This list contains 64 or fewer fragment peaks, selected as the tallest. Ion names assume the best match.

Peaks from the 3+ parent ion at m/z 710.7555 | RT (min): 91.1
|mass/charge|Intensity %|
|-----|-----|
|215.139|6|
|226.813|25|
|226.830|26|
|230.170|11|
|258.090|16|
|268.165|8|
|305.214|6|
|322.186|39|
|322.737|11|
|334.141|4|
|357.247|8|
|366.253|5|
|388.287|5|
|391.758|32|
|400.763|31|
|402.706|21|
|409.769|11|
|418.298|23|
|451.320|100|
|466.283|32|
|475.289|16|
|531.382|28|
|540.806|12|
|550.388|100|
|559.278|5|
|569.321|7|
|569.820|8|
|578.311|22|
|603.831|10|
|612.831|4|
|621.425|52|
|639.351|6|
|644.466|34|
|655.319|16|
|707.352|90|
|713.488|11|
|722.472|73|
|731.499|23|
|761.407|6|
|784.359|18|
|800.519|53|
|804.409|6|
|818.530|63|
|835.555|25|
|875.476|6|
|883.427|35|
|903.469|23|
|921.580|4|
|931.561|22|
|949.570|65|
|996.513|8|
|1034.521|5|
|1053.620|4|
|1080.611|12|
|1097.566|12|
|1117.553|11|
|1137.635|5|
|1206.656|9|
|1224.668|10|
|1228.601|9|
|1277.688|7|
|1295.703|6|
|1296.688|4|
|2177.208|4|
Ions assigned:
* 451.320 = y1
* 550.388 = y2
* 621.425 = y3
* 722.472 = y4
* 835.555 = y5
* 418.298 = b1
* 531.382 = b2
* 644.466 = b3
* 731.499 = b4
* 818.530 = b5
* 949.570 = b6
* 1080.611 = b7
* 1137.635 = b8
* 1224.668 = b9
* 1295.703 = b10
* 409.769 = y5-NH3(2+)
* 713.488 = b4-H2O
* 800.519 = b5-H2O
* 931.561 = b6-H2O
* 1206.656 = b9-H2O
* 1277.688 = b10-H2O
* 921.580 = a6
* 215.139 = IT internal
* 305.214 = whole tag
Proposed sequence: [+304.2071]-ILLSSMMGSAITAVK[+304.2071], 99%
PTMs: a TMTpro tag on the N-terminus and a TMTpro tag on K15
Chemical formula: C82[13C]14H170N18[15N]4O26S2
Share of listed intensity explained: 54%
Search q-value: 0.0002
Observed mass: 2129.245 Da
Residues the ladder does not order: none

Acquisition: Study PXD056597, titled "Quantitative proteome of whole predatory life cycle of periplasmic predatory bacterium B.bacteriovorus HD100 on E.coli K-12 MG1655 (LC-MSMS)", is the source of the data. Sampled organism(s): Bdellovibrio bacteriovorus HD100. Sample conditions: strain: HD100 and K-12 MG1655; material: cell pellet; genotype: wild type; medium: Ca/HEPES buffer. The enzyme used for digestion was trypsin. Acquired on Orbitrap Fusion Lumos.